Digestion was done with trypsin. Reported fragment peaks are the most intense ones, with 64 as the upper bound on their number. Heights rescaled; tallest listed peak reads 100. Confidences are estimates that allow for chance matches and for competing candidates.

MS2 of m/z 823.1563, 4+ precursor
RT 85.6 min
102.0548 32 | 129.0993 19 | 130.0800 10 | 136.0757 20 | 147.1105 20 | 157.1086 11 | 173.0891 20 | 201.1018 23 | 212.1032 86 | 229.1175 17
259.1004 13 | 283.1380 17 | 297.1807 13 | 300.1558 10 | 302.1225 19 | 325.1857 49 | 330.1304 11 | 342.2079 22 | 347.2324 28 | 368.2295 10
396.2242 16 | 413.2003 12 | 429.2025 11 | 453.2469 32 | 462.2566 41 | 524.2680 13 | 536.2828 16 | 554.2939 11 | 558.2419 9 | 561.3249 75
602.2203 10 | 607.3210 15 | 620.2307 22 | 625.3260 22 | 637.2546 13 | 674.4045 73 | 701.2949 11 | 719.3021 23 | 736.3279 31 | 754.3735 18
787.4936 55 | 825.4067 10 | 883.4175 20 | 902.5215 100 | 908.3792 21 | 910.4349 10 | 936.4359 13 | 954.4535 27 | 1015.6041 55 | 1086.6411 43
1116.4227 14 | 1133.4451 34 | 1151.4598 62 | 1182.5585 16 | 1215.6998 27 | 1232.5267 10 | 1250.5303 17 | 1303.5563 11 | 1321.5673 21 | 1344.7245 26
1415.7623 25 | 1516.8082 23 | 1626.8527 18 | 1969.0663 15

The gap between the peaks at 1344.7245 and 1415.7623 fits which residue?
The step is 71.0378; alanine (A) has residue mass 71.0371 and matches it.

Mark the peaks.
102.0548 is imm. E, 136.0757 is imm. Y, 147.1105 is y1, 212.1032 is int PN, 229.1175 is int LD, 283.1380 is int APN, 300.1558 is int ALD, 325.1857 is int PNI, 330.1304 is int AEE, 347.2324 is y3, 396.2242 is int APNI, 453.2469 is int PNIQ, 462.2566 is y4, 554.2939 is int PNIQT, 561.3249 is y5, 620.2307 is b7-NH3, 637.2546 is b7, 674.4045 is y6, 719.3021 is b8-NH3, 736.3279 is b8, 787.4936 is y7, 902.5215 is y8, 908.3792 is b10, 1015.6041 is y9, 1086.6411 is y10, 1133.4451 is b13-H2O, 1151.4598 is b13, 1232.5267 is b14-H2O, 1250.5303 is b14, 1303.5563 is b15-H2O, 1321.5673 is b15, 1344.7245 is y12, 1415.7623 is y13, 1516.8082 is y14, 1626.8527 is y15-H2O, 1969.0663 is y18

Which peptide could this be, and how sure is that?
YGSSAGNVGDEGGVAPNIQTAEEALDLIVDSIK (confidence 99%)